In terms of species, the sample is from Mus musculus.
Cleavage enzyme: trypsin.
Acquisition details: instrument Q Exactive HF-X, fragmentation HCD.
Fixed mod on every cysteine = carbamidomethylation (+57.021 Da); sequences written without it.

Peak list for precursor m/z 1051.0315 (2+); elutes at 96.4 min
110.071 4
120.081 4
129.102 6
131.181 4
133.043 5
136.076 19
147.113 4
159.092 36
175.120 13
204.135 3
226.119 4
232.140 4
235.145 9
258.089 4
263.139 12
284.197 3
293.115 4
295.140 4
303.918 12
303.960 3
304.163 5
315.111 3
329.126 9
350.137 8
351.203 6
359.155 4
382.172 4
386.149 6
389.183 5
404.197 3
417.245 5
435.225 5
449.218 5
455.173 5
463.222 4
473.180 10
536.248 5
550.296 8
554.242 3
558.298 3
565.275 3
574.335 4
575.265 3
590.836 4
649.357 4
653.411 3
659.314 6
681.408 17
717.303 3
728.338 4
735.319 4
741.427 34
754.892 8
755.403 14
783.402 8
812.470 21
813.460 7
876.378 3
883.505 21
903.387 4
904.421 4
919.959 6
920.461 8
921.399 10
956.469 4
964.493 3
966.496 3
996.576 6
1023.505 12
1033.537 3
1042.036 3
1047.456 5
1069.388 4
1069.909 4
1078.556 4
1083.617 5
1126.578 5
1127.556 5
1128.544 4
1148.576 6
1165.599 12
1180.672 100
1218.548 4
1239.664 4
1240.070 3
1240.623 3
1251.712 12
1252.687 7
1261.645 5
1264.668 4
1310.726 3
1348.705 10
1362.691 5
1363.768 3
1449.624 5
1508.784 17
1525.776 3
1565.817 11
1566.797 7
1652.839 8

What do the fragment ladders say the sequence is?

The precursor at m/z 1051.0315, charge 2+, has a neutral mass of 2100.048 Da.

For the y series, read from the C-terminus and start from water plus a proton (19.018):
y1 175.120: +156.102 = R
y2 304.163: +129.043 = E
y3 417.245: +113.082 = L/I
y ion 741.427: +324.182 = an unresolved gap
y ion 812.470: +71.043 = A
y ion 883.505: +71.035 = A
y ion 996.576: +113.071 = L/I
y ion 1083.617: +87.041 = S
y ion 1180.672: +97.055 = P
y ion 1251.712: +71.040 = A
y ion 1508.784: +257.072 = a gap that fits C(+57.02) + P (order open)
y ion 1565.817: +57.033 = G
y ion 1652.839: +87.022 = S
MH+ - last y ion: 448.22 = an unresolved gap

b ladder from the N-terminus, baseline proton = 1.007:
b2 263.139: +262.132 = a gap that fits V + Y (order open)
b3 449.218: +186.079 = W
b4 536.248: +87.030 = S
b ion 921.399: +385.151 = an unresolved gap
b ion 1218.548: +297.149 = an unresolved gap

So far the sequence reads [262.132 Da]WSG[257.072 Da]APSLAA[324.182 Da]LER, with masses in place of the unread parts. Mass does not tell L from I, so L stands for either.

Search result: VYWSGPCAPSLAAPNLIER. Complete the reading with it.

262.132 = VY (calculated 262.132)
257.072 = PC(+57.02) (calculated 257.083)
324.182 = PNL (calculated 324.180)
Total: 2100.046 Da calculated, 2100.048 Da from the precursor.

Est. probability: 99%
Fragment annotation: 1180.672 is y11, 159.092 is immonium W, 741.427 is y6, 883.505 is y8, 812.470 is y7, 136.076 is immonium Y, 1508.784 is y14, 175.120 is y1, 1251.712 is y12, 263.139 is b2, 1565.817 is y15, 921.399 is b8, 235.145 is a2, 329.126 is internal-PCA, 754.892 is y14^2, 920.461 is y17^2 iso1, 783.402 is y15^2, 1652.839 is y16, 996.576 is y9, 386.149 is internal-GPCA, 919.959 is y17^2, 304.163 is y2, 449.218 is b3, 417.245 is y3, 133.043 is immonium C(cam), 536.248 is b4, 1083.617 is y10, 590.836 is y11^2, 903.387 is b8-18, 1218.548 is b11, 258.089 is internal-PC, 575.265 is b5-18, 1042.036 is precursor-18^2, 315.111 is internal-GPC